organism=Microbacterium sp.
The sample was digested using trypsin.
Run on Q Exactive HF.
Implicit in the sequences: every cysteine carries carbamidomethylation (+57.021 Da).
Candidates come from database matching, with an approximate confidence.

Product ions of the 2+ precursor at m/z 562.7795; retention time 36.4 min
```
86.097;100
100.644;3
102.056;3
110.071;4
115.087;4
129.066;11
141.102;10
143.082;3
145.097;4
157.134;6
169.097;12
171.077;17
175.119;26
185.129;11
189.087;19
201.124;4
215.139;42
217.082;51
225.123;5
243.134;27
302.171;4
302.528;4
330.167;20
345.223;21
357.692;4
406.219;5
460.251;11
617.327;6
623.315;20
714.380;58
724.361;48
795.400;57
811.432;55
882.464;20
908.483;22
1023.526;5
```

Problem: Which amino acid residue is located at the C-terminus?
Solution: R, that is, arginine.

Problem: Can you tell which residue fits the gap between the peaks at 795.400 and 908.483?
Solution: Gap of 113.083 observed, consistent with residue mass 113.084 for leucine or isoleucine (L/I).

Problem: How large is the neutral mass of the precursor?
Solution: 1123.544 Da, calculated as (m/z − 1.00728) × 2.

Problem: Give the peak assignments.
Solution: 175.119 (y1+), 345.223 (y3+), 460.251 (y4+), 623.315 (y5+), 724.361 (y6+), 795.400 (y7+), 908.483 (y8+), 217.082 (b2+), 330.167 (b3+), 189.087 (a2+), 302.171 (a3+), 157.134 (internal LA-CO), 185.129 (internal LA), 86.097 (imm. L/I)

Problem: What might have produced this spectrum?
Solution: {"TDLATYDAVR": "90%"}
Likely interfering peptide: ELAPPAEIER (2+, m/z 562.80): 243.134 (b2+), 617.327 (y5+), 714.380 (y6+), 811.432 (y7+), 882.464 (y8+)